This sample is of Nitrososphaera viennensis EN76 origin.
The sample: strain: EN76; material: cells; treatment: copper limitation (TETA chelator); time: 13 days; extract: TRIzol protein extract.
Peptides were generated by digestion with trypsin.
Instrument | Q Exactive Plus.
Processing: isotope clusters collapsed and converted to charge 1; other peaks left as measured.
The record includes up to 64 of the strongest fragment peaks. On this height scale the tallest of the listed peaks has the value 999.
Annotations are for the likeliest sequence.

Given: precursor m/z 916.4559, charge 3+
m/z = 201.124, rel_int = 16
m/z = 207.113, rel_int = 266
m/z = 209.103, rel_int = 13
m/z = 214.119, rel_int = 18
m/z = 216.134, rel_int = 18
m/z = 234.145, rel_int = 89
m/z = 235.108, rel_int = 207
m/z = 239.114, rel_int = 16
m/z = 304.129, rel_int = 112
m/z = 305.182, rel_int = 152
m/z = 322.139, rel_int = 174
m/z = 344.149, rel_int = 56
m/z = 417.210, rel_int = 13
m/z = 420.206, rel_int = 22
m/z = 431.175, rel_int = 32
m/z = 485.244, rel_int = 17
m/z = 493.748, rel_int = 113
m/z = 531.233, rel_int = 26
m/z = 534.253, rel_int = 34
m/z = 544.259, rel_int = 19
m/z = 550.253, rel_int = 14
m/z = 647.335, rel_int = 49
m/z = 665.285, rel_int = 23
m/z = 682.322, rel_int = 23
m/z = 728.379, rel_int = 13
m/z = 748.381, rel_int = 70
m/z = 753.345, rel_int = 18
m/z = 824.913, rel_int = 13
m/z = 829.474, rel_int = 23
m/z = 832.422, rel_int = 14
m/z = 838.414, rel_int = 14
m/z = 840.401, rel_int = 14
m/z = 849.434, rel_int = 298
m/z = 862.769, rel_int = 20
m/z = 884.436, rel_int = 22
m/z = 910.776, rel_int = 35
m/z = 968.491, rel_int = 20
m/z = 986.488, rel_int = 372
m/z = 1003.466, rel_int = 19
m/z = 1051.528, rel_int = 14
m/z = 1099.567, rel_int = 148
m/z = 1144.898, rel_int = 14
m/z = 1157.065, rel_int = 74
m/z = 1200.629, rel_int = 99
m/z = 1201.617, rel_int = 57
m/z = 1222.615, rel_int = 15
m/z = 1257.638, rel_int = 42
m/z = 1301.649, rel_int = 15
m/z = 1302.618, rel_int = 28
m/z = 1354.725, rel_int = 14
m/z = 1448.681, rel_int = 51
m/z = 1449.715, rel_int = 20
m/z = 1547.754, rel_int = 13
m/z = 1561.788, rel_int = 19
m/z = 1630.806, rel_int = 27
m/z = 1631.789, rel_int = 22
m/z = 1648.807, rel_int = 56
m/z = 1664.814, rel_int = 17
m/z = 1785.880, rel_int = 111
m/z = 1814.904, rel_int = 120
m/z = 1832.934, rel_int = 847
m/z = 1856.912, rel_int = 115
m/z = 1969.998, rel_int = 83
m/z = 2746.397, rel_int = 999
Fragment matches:
- y2 +SK, 234.145
- y3 +A, 305.182
- y4 +D, 420.206
- y5 +N, 534.253
- y6 +L, 647.335
- y7 +T, 748.381
- y8 +T, 849.434
- y9 +H, 986.488
- y9++, 493.748
- y10 +I, 1099.567
- y11 +T, 1200.629
- y14 +DFV, 1561.788
- y16 +HS, 1785.880
- y17 +A, 1856.912
- y18 +L, 1969.998
- y21++ +DDL, 1157.065
- b2 +YA, 235.108
- b3 +S, 322.139
- b5 +LD, 550.253
- b6 +D, 665.285
- b13, 1448.681
- b14 +V, 1547.754
- b15 +T, 1648.807
- b15++, 824.913
- y2-H2O, 216.134
- y9-H2O, 968.491
- y9-NH3++, 485.244
- y15-NH3, 1631.789
- y16-H2O++, 884.436
- b3-H2O, 304.129
- b4-H2O, 417.210
- b15-H2O, 1630.806
- a2, 207.113
- p-NH3+++, 910.776
- int(SL), 201.124
- int(AH), 209.103
- int(HT), 239.114
- int(LDD), 344.149
- int(SLDD), 431.175
Peptide call: YASLDDLLAHSDFVTIHTTLNDASK
Confidence: 0.99
Modified residues: none
Chemical formula: C121H187N31O42
Calculated mass: 2746.3450 Da
Matched intensity: 56%
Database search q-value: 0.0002
Species: Nitrososphaera viennensis
Measured neutral mass: 2746.346 Da